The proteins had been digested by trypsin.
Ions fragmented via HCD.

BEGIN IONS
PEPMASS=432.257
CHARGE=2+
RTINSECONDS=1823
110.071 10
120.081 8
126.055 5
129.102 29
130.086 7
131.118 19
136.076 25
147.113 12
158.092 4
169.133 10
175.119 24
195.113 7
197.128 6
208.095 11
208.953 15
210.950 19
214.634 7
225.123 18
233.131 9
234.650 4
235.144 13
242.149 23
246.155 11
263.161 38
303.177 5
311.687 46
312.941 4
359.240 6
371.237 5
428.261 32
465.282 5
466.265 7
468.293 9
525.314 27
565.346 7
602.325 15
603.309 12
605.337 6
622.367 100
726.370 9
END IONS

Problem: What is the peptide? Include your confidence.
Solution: {"LQPPPVGR": "95%"}

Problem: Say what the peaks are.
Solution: 175.119 [y1+]; 428.261 [y4+]; 214.634 [y4++]; 525.314 [y5+]; 263.161 [y5++]; 622.367 [y6+]; 311.687 [y6++]; 242.149 [b2+]; 158.092 [y1-NH3+]; 605.337 [y6-NH3+]; 303.177 [y6-NH3++]; 225.123 [b2-NH3+]; 169.133 [int PV-CO]; 195.113 [int PP]; 197.128 [int PV]